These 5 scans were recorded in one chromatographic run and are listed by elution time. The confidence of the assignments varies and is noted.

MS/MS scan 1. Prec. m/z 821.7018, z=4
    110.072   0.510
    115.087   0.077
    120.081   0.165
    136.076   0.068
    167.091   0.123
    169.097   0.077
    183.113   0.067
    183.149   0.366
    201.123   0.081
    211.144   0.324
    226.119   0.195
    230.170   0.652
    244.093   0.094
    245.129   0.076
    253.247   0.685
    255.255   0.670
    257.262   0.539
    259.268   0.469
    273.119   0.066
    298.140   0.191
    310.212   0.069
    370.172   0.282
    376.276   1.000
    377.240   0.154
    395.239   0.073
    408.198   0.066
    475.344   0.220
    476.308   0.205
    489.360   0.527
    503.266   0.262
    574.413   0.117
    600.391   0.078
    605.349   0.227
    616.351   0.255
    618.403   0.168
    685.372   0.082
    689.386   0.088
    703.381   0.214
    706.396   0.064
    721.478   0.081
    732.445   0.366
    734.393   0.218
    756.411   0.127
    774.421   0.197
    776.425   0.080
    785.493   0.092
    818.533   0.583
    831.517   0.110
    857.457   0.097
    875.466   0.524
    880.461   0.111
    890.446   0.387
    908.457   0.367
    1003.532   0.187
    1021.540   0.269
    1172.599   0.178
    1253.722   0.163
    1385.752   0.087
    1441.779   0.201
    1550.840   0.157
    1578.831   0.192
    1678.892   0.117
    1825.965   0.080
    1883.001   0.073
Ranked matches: no reliable match

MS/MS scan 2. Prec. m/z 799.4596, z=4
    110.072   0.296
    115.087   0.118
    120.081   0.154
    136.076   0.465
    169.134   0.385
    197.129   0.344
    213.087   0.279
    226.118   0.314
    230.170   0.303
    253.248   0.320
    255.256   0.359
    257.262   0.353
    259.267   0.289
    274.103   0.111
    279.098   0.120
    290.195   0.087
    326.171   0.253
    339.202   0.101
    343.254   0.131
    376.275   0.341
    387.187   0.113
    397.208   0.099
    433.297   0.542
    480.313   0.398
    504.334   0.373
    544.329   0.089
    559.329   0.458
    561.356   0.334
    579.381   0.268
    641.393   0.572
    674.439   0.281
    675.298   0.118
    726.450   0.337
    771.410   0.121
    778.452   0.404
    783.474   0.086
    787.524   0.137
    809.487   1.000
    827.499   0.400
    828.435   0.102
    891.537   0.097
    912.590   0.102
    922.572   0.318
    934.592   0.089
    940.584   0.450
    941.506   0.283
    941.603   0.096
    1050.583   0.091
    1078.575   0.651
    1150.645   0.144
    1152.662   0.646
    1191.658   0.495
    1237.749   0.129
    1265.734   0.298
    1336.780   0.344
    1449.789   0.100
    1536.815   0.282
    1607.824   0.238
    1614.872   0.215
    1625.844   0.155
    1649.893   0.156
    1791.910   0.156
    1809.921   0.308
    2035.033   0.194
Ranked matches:
* [TMT6plex]-TIDPN[Deamidated]GLHLPSYSPSPQLIFIIQGK[TMT6plex] (90%)
Precursor error: +9.4 ppm; Bond coverage: 15 of 24; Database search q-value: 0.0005
Peak labels:
    110.072   0.296 = imm(H)
    115.087   0.118 = ?
    120.081   0.154 = imm(F)
    136.076   0.465 = imm(Y)
    169.134   0.385 = ?
    197.129   0.344 = ?
    213.087   0.279 = ?
    226.118   0.314 = ?
    230.170   0.303 = cleaved tag
    253.248   0.320 = ?
    255.256   0.359 = ?
    257.262   0.353 = ?
    259.267   0.289 = ?
    274.103   0.111 = ?
    279.098   0.120 = ?
    290.195   0.087 = ?
    326.171   0.253 = int. IDP
    339.202   0.101 = int. PQL
    343.254   0.131 = ?
    376.275   0.341 = y1
    387.187   0.113 = ?
    397.208   0.099 = ?
    433.297   0.542 = y2
    480.313   0.398 = ?
    504.334   0.373 = ?
    544.329   0.089 = y3-NH3
    559.329   0.458 = b3
    561.356   0.334 = y3
    579.381   0.268 = ?
    641.393   0.572 = ?
    674.439   0.281 = y4
    675.298   0.118 = ?
    726.450   0.337 = ?
    771.410   0.121 = b5
    778.452   0.404 = ?
    783.474   0.086 = ?
    787.524   0.137 = y5
    809.487   1.000 = ?
    827.499   0.400 = ?
    828.435   0.102 = b6
    891.537   0.097 = ?
    912.590   0.102 = ?
    922.572   0.318 = ?
    934.592   0.089 = y6
    940.584   0.450 = ?
    941.506   0.283 = b7
    941.603   0.096 = ?
    1050.583   0.091 = a8
    1078.575   0.651 = b8
    1150.645   0.144 = ?
    1152.662   0.646 = ?
    1191.658   0.495 = b9
    1237.749   0.129 = ?
    1265.734   0.298 = ?
    1336.780   0.344 = ?
    1449.789   0.100 = ?
    1536.815   0.282 = ?
    1607.824   0.238 = b13-H2O
    1614.872   0.215 = ?
    1625.844   0.155 = b13
    1649.893   0.156 = ?
    1791.910   0.156 = b15-H2O
    1809.921   0.308 = b15
    2035.033   0.194 = b17

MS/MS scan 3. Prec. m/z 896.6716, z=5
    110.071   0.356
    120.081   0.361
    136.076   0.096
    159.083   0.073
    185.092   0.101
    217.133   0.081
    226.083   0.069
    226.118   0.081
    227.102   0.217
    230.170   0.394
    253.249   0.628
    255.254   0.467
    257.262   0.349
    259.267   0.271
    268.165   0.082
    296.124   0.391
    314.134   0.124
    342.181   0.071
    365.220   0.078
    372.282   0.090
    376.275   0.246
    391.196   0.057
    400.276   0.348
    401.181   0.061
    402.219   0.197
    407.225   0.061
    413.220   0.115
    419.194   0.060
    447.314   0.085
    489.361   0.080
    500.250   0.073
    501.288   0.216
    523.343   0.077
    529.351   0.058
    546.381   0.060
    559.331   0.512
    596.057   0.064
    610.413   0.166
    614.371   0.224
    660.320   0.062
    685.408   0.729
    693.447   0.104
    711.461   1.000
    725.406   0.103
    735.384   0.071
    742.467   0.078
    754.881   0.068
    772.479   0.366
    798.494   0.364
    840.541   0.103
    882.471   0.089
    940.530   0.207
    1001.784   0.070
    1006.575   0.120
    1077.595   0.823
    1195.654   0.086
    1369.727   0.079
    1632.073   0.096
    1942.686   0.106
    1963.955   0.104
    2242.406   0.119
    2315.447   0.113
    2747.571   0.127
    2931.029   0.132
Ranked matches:
* [+229.1629]-GLPLTPESLATLPPFASISFNTDDANEGNC[+45.9877]K[+229.1629]PEVAK[+229.1629] at M+2 (70%)
* [+229.1629]-GLPLTPESLATLPPFASISFN[+0.9840]TDDANEGNC[+45.9877]K[+229.1629]PEVAK[+229.1629] at M+1 (15%)
* [+229.1629]-GLPLTPESLATLPPFASISFNTDDAN[+0.9840]EGNC[+45.9877]K[+229.1629]PEVAK[+229.1629] at M+1 (5%)
From protein: phosphomevalonate kinase (KIW84_052406, A0A9D4WS06)
Peak labels (first sequence):
    110.071   0.356 = ?
    120.081   0.361 = imm(F)
    136.076   0.096 = ?
    159.083   0.073 = ?
    185.092   0.101 = ?
    217.133   0.081 = ?
    226.083   0.069 = ?
    226.118   0.081 = ?
    227.102   0.217 = ?
    230.170   0.394 = cleaved tag
    253.249   0.628 = ?
    255.254   0.467 = ?
    257.262   0.349 = ?
    259.267   0.271 = ?
    268.165   0.082 = ?
    296.124   0.391 = int. PES-H2O
    314.134   0.124 = int. PES
    342.181   0.071 = int. PPF
    365.220   0.078 = ?
    372.282   0.090 = a2
    376.275   0.246 = y1
    391.196   0.057 = ?
    400.276   0.348 = b2
    401.181   0.061 = ?
    402.219   0.197 = ?
    407.225   0.061 = ?
    413.220   0.115 = int. PPFA
    419.194   0.060 = ?
    447.314   0.085 = y2
    489.361   0.080 = ?
    500.250   0.073 = int. PPFAS
    501.288   0.216 = ?
    523.343   0.077 = ?
    529.351   0.058 = y3-NH3
    546.381   0.060 = y3
    559.331   0.512 = ?
    596.057   0.064 = ?
    610.413   0.166 = b4
    614.371   0.224 = ?
    660.320   0.062 = ?
    685.408   0.729 = ?
    693.447   0.104 = b5-H2O
    711.461   1.000 = b5
    725.406   0.103 = y9++
    735.384   0.071 = ?
    742.467   0.078 = ?
    754.881   0.068 = ?
    772.479   0.366 = y5
    798.494   0.364 = ?
    840.541   0.103 = ?
    882.471   0.089 = y12++
    940.530   0.207 = ?
    1001.784   0.070 = ?
    1006.575   0.120 = b8-H2O
    1077.595   0.823 = ?
    1195.654   0.086 = ?
    1369.727   0.079 = ?
    1632.073   0.096 = ?
    1942.686   0.106 = ?
    1963.955   0.104 = ?
    2242.406   0.119 = ?
    2315.447   0.113 = ?
    2747.571   0.127 = ?
    2931.029   0.132 = ?

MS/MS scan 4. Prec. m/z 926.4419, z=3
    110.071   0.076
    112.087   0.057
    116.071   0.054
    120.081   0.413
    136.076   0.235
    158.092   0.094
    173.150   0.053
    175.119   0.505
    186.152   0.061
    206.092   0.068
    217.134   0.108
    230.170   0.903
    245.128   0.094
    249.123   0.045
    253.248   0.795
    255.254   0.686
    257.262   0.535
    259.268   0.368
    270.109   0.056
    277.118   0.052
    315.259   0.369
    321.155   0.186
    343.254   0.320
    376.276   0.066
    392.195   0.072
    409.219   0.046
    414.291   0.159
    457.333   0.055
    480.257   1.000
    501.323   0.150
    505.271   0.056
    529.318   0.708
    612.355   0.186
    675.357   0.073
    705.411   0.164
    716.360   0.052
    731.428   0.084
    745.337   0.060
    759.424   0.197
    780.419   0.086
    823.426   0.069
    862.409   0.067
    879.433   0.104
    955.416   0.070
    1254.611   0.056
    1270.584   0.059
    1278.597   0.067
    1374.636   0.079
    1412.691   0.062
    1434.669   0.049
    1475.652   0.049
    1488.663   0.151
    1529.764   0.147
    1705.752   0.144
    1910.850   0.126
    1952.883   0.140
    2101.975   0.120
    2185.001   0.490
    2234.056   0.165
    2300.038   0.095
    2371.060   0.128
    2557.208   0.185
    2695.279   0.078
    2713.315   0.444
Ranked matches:
* [TMT6plex]-IADM[Oxidation]FPFFEGTVFENGIDAAYR with a sodium ion in place of a proton (+21.982 Da) (unlocalised) (90%)
Peak labels:
    110.071   0.076 = ?
    112.087   0.057 = imm(R-NH3)
    116.071   0.054 = ?
    120.081   0.413 = imm(F)
    136.076   0.235 = imm(Y)
    158.092   0.094 = y1-NH3
    173.150   0.053 = ?
    175.119   0.505 = y1
    186.152   0.061 = ?
    206.092   0.068 = ?
    217.134   0.108 = ?
    230.170   0.903 = cleaved tag
    245.128   0.094 = ?
    249.123   0.045 = ?
    253.248   0.795 = ?
    255.254   0.686 = ?
    257.262   0.535 = ?
    259.268   0.368 = ?
    270.109   0.056 = ?
    277.118   0.052 = ?
    315.259   0.369 = a1
    321.155   0.186 = y2-NH3
    343.254   0.320 = b1
    376.276   0.066 = ?
    392.195   0.072 = y3-NH3
    409.219   0.046 = y3
    414.291   0.159 = b2
    457.333   0.055 = ?
    480.257   1.000 = y4
    501.323   0.150 = a3
    505.271   0.056 = ?
    529.318   0.708 = b3
    612.355   0.186 = b4-CH4SO
    675.357   0.073 = ?
    705.411   0.164 = ?
    716.360   0.052 = ?
    731.428   0.084 = ?
    745.337   0.060 = ?
    759.424   0.197 = b5-CH4SO
    780.419   0.086 = ?
    823.426   0.069 = b5
    862.409   0.067 = y8-NH3
    879.433   0.104 = y8
    955.416   0.070 = ?
    1254.611   0.056 = y11
    1270.584   0.059 = ?
    1278.597   0.067 = ?
    1374.636   0.079 = ?
    1412.691   0.062 = y13
    1434.669   0.049 = ?
    1475.652   0.049 = ?
    1488.663   0.151 = ?
    1529.764   0.147 = ?
    1705.752   0.144 = ?
    1910.850   0.126 = ?
    1952.883   0.140 = ?
    2101.975   0.120 = y18
    2185.001   0.490 = y19-CH4SO
    2234.056   0.165 = b18-CH4SO
    2300.038   0.095 = y20-CH4SO
    2371.060   0.128 = y21-CH4SO
    2557.208   0.185 = ?
    2695.279   0.078 = ?
    2713.315   0.444 = ?

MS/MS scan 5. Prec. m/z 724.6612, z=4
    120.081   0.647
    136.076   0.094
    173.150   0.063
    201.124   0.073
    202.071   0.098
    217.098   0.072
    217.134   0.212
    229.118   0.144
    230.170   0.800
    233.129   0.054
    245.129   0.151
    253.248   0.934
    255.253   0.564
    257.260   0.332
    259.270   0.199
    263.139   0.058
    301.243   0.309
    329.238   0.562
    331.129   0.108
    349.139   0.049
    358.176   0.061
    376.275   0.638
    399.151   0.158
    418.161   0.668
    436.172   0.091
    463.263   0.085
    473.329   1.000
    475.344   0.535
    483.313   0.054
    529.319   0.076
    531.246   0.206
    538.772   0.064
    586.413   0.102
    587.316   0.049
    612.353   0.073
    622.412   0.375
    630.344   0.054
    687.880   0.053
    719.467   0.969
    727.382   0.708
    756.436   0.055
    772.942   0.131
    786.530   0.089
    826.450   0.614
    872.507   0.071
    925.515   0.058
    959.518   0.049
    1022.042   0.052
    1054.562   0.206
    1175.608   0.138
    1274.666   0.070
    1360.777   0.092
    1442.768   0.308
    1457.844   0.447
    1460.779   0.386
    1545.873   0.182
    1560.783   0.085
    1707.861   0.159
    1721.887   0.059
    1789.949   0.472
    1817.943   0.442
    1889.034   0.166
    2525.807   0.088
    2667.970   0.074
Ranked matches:
* [TMT6plex]-VPGEDVVEVVVSPPYVFLPFVK[TMT6plex] and a sodium ion in place of a proton (+21.982 Da), position not fixed by the fragments (90%)
Peak labels:
    120.081   0.647 = imm(F)
    136.076   0.094 = imm(Y)
    173.150   0.063 = ?
    201.124   0.073 = ?
    202.071   0.098 = ?
    217.098   0.072 = ?
    217.134   0.212 = int. PF-CO
    229.118   0.144 = ?
    230.170   0.800 = cleaved tag
    233.129   0.054 = ?
    245.129   0.151 = int. PF
    253.248   0.934 = ?
    255.253   0.564 = ?
    257.260   0.332 = ?
    259.270   0.199 = ?
    263.139   0.058 = int. YV
    301.243   0.309 = a1
    329.238   0.562 = b1
    331.129   0.108 = ?
    349.139   0.049 = ?
    358.176   0.061 = int. PPY
    376.275   0.638 = y1
    399.151   0.158 = int. PGED
    418.161   0.668 = ?
    436.172   0.091 = ?
    463.263   0.085 = ?
    473.329   1.000 = ?
    475.344   0.535 = y2
    483.313   0.054 = b3
    529.319   0.076 = ?
    531.246   0.206 = ?
    538.772   0.064 = ?
    586.413   0.102 = ?
    587.316   0.049 = ?
    612.353   0.073 = b4
    622.412   0.375 = y3
    630.344   0.054 = ?
    687.880   0.053 = ?
    719.467   0.969 = y4
    727.382   0.708 = b5
    756.436   0.055 = ?
    772.942   0.131 = ?
    786.530   0.089 = ?
    826.450   0.614 = b6
    872.507   0.071 = ?
    925.515   0.058 = b7
    959.518   0.049 = ?
    1022.042   0.052 = ?
    1054.562   0.206 = ?
    1175.608   0.138 = b9
    1274.666   0.070 = b10
    1360.777   0.092 = ?
    1442.768   0.308 = b12-H2O
    1457.844   0.447 = ?
    1460.779   0.386 = b12
    1545.873   0.182 = ?
    1560.783   0.085 = ?
    1707.861   0.159 = ?
    1721.887   0.059 = ?
    1789.949   0.472 = a15
    1817.943   0.442 = b15
    1889.034   0.166 = ?
    2525.807   0.088 = ?
    2667.970   0.074 = ?

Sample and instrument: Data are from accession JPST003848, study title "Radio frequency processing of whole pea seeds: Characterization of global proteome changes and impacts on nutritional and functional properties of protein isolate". Sample species: Lathyrus oleraceus subsp. oleraceus. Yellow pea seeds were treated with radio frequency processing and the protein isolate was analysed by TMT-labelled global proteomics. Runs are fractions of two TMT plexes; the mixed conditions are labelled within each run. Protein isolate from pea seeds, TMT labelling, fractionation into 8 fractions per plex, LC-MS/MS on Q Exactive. Sample details: material: seed protein isolate. The digesting enzyme was trypsin. Tandem mass spectra were obtained on Q Exactive.